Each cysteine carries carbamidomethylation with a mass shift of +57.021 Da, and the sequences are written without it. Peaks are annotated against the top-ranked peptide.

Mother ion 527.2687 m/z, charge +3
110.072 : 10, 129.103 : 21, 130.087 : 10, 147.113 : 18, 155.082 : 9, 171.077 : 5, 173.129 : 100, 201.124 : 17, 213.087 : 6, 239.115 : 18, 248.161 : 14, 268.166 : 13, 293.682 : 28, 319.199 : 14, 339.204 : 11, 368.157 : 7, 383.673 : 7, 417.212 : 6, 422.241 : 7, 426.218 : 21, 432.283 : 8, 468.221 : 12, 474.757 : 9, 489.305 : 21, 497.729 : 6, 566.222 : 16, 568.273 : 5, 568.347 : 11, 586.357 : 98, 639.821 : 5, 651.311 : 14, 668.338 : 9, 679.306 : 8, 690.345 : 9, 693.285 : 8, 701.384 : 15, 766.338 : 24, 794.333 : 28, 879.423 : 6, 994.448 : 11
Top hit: no peptide assigned
Precursor neutral mass: 1578.784 Da

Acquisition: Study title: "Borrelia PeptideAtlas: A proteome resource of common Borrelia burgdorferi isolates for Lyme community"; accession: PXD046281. Sample origin: Borreliella burgdorferi. Experimental condition: run type: fraction series; strain: B31-5A4; extract: total proteome, high pH reversed-phase fractionation; fraction: fraction 11.